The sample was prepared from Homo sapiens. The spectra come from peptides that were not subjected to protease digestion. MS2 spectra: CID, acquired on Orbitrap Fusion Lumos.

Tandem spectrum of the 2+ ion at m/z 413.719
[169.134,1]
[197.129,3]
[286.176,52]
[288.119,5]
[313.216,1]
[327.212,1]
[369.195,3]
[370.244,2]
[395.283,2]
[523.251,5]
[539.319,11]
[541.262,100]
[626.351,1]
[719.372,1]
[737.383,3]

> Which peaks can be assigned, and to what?
541.26 is b6, 286.18 is y3, 539.32 is y6, 523.25 is b6-H2O, 288.12 is b3, 737.38 is b8, 197.13 is internal VP, 169.13 is internal VP-CO, 626.35 is y7, 719.37 is b8-H2O

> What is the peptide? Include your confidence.
AESPGVPVA (0.99)